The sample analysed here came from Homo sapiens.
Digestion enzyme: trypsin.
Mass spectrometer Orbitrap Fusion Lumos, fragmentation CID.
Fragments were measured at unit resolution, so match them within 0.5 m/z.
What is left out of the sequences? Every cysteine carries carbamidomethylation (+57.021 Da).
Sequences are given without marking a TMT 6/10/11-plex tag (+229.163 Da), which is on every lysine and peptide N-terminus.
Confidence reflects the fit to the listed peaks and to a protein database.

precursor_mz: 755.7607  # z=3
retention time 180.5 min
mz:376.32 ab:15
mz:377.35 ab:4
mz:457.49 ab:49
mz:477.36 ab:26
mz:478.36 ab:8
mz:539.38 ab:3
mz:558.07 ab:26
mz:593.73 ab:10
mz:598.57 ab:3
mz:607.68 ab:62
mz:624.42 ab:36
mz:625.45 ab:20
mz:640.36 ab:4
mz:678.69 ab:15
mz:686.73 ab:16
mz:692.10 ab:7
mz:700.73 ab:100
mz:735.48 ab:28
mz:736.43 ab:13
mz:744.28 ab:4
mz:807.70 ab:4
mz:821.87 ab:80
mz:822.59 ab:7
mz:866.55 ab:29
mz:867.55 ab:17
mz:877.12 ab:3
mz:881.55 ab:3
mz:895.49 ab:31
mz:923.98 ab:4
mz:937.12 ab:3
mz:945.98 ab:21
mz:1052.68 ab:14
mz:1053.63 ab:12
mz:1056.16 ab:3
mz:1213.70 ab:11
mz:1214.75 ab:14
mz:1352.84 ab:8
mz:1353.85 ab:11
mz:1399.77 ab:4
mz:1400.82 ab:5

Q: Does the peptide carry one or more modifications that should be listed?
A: None.

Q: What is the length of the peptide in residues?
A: The peptide is 15 residues long.

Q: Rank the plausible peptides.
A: RIEGLDSNVWIEFTK
Chance of being right: 99%

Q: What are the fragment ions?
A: 700.73: b_10++ | 821.87: b_12++ | 607.68: b_9++ | 457.49: b_6++ | 624.42: y_3 | 866.55: y_5 | 735.48: y_4-H2O | 477.36: y_2 | 558.07: b_8++ | 945.98: b_14++ | 867.55: y_5 M+1 | 376.32: y_1 | 1052.68: y_6 | 1213.70: b_9 | 478.36: y_2 M+1 | 1352.84: y_9 | 1399.77: b_10 | 598.57: b_9-H2O++